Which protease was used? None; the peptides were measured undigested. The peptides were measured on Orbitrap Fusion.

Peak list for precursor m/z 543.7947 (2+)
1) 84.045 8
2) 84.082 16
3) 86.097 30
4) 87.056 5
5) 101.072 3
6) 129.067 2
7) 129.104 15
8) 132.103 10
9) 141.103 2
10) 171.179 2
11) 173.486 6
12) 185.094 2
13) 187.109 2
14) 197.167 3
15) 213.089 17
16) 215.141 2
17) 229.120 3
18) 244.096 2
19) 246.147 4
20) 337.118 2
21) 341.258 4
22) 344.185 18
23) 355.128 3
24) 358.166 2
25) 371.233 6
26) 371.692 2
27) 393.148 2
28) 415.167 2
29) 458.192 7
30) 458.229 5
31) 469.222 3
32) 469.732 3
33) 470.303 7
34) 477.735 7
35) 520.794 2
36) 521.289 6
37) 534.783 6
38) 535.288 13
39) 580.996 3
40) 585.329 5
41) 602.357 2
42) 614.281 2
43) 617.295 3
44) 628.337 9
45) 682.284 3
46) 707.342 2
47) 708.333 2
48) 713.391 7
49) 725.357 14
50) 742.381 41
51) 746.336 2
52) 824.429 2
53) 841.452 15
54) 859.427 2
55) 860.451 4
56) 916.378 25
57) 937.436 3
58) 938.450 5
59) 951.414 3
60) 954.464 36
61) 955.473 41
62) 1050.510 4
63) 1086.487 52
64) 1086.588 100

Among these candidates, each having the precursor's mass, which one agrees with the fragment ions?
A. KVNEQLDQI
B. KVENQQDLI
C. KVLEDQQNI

C (KVLEDQQNI). Ion matches (b and y): 3 for A, 3 for B and 10 for C.

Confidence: secure, 99%
Fragment annotation: 1086.59 p | 86.10 L/I immonium | 84.08 K-NH3 immonium | 841.45 b7 | 535.29 p-NH3(2+) | 132.10 y1 | 84.05 E-H2O immonium | 713.39 b6 | 470.30 b4 | 585.33 b5 | 87.06 N immonium | 246.15 y2 | 341.26 b3 | 101.07 Q immonium | 617.30 y5 | 469.73 b8-NH3(2+) | 229.12 y2-NH3 | 358.17 int LED | 746.34 y6 | 824.43 b7-NH3 | 859.43 y7
Another precursor seems to contribute: KLEEQNPDI (2+, m/z 543.28): 344.19 y3 | 371.23 b3 | 458.23 y4 | 628.34 b5 | 742.38 b6 | 954.46 b8